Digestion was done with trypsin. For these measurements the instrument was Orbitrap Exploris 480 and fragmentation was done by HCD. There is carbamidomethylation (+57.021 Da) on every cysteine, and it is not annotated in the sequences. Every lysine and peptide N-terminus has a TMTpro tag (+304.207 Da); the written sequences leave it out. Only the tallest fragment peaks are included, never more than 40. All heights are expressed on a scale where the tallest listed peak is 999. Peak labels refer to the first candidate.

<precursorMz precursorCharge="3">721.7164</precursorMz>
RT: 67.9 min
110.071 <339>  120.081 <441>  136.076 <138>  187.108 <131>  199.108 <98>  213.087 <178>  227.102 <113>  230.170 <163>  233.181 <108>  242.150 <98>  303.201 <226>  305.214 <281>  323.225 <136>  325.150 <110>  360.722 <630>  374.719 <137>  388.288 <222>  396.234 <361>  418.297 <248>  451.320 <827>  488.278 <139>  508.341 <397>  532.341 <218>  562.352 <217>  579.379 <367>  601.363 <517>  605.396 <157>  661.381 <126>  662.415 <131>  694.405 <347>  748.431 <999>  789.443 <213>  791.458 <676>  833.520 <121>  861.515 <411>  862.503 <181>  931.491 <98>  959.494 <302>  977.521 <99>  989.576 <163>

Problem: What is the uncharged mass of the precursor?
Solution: 2162.127 Da, found by subtracting 1.00728 from the m/z and multiplying the difference by 3.

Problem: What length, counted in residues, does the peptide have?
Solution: 13 residues.

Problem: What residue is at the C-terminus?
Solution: Lysine (K)

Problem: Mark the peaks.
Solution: 120.08 is imm. F, 213.09 is PD internal, 242.15 is IQ internal, 305.21 is intact tag, 396.23 is y4^2+, 418.30 is b1, 451.32 is y1, 532.34 is b2, 562.35 is y2-17, 579.38 is y2, 601.36 is b3-98, 694.41 is y3, 748.43 is b4-98, 791.46 is y4, 861.52 is b5-98, 862.50 is y5, 931.49 is a5, 959.49 is b5, 977.52 is y6, 989.58 is b6-98

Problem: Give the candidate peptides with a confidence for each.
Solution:
  LNS[Phospho]FIQVDAPDQK (prob. 0.99)

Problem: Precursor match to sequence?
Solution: m/z (calc) = 721.7163; error = +0.2 ppm.

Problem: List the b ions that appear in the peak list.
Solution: b1, b2 and b5.